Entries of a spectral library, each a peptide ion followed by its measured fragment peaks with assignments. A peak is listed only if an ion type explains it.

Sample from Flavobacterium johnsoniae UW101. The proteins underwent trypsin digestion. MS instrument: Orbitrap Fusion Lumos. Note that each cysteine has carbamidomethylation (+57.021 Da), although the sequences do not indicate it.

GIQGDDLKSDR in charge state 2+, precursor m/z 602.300
143.117 = 686 = a2, 171.112 = 172 = b2, 175.118 = 224 = y1, 299.170 = 44 = b3,
301.113 = 27 = internal QGD, 309.681 = 62 = y5^2, 377.176 = 173 = y3, 416.139 = 36 = internal QGDD,
453.218 = 42 = y8^2, 505.271 = 142 = y4, 508.242 = 386 = y9-H2O^2, 508.736 = 644 = y9-NH3^2,
517.248 = 212 = y9^2, 593.786 = 31 = prec-NH3^2, 618.355 = 232 = y5, 716.354 = 28 = y6-NH3,
733.380 = 154 = y6, 848.407 = 172 = y7, 887.416 = 44 = y8-H2O, 905.428 = 999 = y8,
1015.482 = 113 = y9-H2O, 1016.462 = 374 = y9-NH3, 1033.485 = 296 = y9
P(correct): 99%

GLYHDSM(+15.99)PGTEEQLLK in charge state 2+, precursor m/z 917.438
147.113 = 215 = y1, 253.093 = 243 = internal HD, 260.197 = 221 = y2, 273.135 = 104 = internal YH-CO,
301.129 = 149 = internal YH, 373.281 = 123 = y3, 385.174 = 92 = internal PGTE, 416.157 = 111 = internal YHD,
443.241 = 252 = a4, 471.235 = 198 = b4, 483.330 = 58 = y4-H2O, 487.160 = 107 = internal HDSM(+15.99),
501.340 = 117 = y4, 514.215 = 111 = internal PGTEE, 586.263 = 387 = b5, 630.381 = 99 = y5,
642.273 = 247 = internal PGTEEQ, 655.285 = 90 = b6-H2O, 667.278 = 77 = b12^2, 673.295 = 198 = b6,
718.856 = 147 = y13-CH4SO^2, 722.303 = 56 = b13-H2O^2, 741.852 = 64 = y13-H2O^2, 750.855 = 120 = y13^2,
756.335 = 263 = b7-CH4SO, 802.320 = 149 = b7-H2O, 820.330 = 450 = b7, 885.440 = 289 = prec-CH4SO^2,
1014.547 = 999 = y9, 1057.449 = 71 = b10-H2O, 1058.448 = 72 = b10-H2O isotope, 1097.586 = 121 = y10-CH4SO,
1184.617 = 242 = y11-CH4SO, 1248.616 = 136 = y11, 1299.640 = 255 = y12-CH4SO, 1363.637 = 164 = y12,
1397.594 = 134 = b13-CH4SO, 1436.698 = 74 = y13-CH4SO, 1461.598 = 143 = b13
P(correct): 99%